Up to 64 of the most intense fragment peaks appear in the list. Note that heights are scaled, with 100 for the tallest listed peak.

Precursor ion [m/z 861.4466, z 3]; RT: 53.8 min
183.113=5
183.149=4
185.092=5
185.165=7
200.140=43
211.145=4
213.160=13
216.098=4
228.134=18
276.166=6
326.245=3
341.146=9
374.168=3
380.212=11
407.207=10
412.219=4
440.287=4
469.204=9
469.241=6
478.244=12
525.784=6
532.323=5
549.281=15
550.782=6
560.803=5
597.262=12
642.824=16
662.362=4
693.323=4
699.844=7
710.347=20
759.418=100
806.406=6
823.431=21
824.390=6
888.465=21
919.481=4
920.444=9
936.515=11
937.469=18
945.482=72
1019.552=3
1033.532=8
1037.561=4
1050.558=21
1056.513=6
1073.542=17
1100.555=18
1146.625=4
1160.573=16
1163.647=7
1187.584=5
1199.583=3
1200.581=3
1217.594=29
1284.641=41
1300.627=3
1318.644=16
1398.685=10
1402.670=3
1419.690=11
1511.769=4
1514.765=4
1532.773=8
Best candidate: NLPDQQQLILTTGSQGEPLAAMTR, probability 99%
Mods: none
Error: +0.4 ppm
Bond coverage: 17 of 23
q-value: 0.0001
Observed mass: 2581.318 Da
Order not fixed by the main ion series: N1-L2, P3-Q7, T23-R24
Labelled peaks: internal-LP-CO 183.149 | a2 200.140 | internal-LP 211.145 | internal-SQ 216.098 | b2 228.134 | y2 276.166 | internal-PDQ 341.146 | internal-TGSQ 374.168 | y7^2+ 380.212 | y3 407.207 | internal-PDQQ 469.204 | y4 478.244 | y5 549.281 | internal-PDQQQ 597.262 | y6 662.362 | y14^2+ 710.347 | y7 759.418 | y16^2+ 823.431 | b7 824.390 | y8 888.465 | b8-NH3 920.444 | b8 937.469 | y9 945.482 | b9-NH3 1033.532 | b9 1050.558 | y10-NH3 1056.513 | y10 1073.542 | b10-NH3 1146.625 | y11 1160.573 | b10 1163.647 | y12-H2O 1199.583 | y12-H2O isotope 1200.581 | y12 1217.594 | y13-H2O 1300.627 | y13 1318.644 | y14-NH3 1402.670 | y14 1419.690 | y15-H2O 1514.765 | y15 1532.773

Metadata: Organism: Synechocystis sp. PCC 6803 substr. GT-I. Sample details: strain: PCC 6803 substrain GT-I; material: cells; medium: BG-11; setting: turbidostat photobioreactor, artificial day-night light regime, 7% CO2. Protease used: trypsin. Measured on Q Exactive HF (HCD).